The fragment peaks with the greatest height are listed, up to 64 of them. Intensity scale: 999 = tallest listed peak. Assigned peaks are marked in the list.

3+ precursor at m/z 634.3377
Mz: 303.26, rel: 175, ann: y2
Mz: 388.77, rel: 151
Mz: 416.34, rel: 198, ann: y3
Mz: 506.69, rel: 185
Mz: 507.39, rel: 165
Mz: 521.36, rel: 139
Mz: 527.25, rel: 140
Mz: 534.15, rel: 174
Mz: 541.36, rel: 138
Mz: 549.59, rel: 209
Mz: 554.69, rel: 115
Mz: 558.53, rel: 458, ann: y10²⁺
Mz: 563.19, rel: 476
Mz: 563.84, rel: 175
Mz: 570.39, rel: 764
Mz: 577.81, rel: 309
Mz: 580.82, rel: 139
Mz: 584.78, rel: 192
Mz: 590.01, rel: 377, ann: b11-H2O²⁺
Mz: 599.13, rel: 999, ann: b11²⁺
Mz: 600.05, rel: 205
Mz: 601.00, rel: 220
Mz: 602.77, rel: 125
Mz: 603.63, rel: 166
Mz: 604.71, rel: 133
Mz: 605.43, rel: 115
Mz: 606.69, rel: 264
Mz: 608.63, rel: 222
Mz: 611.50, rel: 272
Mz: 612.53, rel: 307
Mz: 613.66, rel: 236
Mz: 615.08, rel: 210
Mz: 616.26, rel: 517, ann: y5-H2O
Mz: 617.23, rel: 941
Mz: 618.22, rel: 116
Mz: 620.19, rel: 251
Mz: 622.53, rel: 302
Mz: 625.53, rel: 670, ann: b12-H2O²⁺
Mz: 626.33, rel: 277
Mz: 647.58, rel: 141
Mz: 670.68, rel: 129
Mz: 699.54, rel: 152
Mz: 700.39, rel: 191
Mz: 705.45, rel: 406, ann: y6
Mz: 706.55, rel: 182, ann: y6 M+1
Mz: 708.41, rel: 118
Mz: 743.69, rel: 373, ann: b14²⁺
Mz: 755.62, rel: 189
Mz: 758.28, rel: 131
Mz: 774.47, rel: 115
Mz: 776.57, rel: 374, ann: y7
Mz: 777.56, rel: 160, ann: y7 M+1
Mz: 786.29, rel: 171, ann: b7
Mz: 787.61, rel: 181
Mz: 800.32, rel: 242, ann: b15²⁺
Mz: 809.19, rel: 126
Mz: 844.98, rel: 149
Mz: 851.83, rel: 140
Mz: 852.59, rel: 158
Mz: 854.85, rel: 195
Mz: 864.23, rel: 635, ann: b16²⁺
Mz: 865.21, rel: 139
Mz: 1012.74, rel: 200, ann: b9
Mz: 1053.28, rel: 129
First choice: ITHLSYAPEIAAAM[Oxidation]LQR (confidence 99%)
Modifications: oxidation on M14 | Precursor mass error: +1.9 ppm | Matched intensity: 38% | Bond coverage: 7 of 16 | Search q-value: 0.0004 | Stretches of unproven order: I1-A7, P8-E9, A12-M14

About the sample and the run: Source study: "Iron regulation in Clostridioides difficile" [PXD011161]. Origin (species): Clostridioides difficile 050-P50-2011. Sample conditions: material: cells (cytoplasmic proteome); genotype: wild type; treatment: high iron; dose: 15 µM iron; time: exponential growth phase; medium: Clostridium difficile minimal medium (CDMM). The peptides come from proteins digested with trypsin. Instrument: LTQ Orbitrap Elite (fragmentation by CID). Expect fragment mass errors of up to 0.5 m/z.